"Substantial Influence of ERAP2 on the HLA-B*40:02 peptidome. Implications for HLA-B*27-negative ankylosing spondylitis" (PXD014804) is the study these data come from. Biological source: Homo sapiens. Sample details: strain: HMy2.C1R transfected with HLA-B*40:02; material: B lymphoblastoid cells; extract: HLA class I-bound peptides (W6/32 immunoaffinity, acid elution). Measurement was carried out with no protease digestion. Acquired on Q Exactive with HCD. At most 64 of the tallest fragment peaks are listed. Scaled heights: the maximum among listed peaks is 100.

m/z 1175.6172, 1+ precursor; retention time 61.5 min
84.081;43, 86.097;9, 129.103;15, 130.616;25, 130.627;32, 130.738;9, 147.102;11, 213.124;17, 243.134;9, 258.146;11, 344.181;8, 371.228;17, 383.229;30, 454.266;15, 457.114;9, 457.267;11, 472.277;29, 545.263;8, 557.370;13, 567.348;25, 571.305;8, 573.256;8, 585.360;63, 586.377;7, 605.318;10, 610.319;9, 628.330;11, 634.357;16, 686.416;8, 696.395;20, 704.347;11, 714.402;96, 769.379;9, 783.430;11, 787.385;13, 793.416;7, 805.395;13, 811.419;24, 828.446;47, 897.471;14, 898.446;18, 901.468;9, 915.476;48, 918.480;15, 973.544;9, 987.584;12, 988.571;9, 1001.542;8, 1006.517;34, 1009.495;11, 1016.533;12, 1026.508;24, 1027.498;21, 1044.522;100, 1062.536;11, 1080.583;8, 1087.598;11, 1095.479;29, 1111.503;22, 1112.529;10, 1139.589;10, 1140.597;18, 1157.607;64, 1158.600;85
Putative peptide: KELTLENSEL (0.99)
Mods: none
Cleavages seen: 8 of 9
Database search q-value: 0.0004
Species: Homo sapiens
Measured neutral mass: 1174.610 Da
Peak annotations:
84.081;43 imm. K-NH3, 86.097;9 imm. L/I, 129.103;15 none, 130.616;25 none, 130.627;32 none, 130.738;9 none, 147.102;11 none, 213.124;17 none, 243.134;9 y2-H2O, 258.146;11 b2, 344.181;8 internal ELT, 371.228;17 b3, 383.229;30 none, 454.266;15 none, 457.114;9 none, 457.267;11 internal ELTL, 472.277;29 b4, 545.263;8 none, 557.370;13 a5, 567.348;25 b5-H2O, 571.305;8 none, 573.256;8 y5-H2O, 585.360;63 b5, 586.377;7 none, 605.318;10 none, 610.319;9 none, 628.330;11 none, 634.357;16 none, 686.416;8 none, 696.395;20 b6-H2O, 704.347;11 y6, 714.402;96 b6, 769.379;9 none, 783.430;11 none, 787.385;13 y7-H2O, 793.416;7 none, 805.395;13 y7, 811.419;24 b7-NH3, 828.446;47 b7, 897.471;14 b8-H2O, 898.446;18 b8-NH3, 901.468;9 none, 915.476;48 b8, 918.480;15 y8, 973.544;9 none, 987.584;12 none, 988.571;9 none, 1001.542;8 none, 1006.517;34 none, 1009.495;11 none, 1016.533;12 a9, 1026.508;24 b9-H2O, 1027.498;21 b9-NH3, 1044.522;100 b9, 1062.536;11 none, 1080.583;8 none, 1087.598;11 none, 1095.479;29 none, 1111.503;22 none, 1112.529;10 none, 1139.589;10 none, 1140.597;18 none, 1157.607;64 precursor-H2O, 1158.600;85 precursor-NH3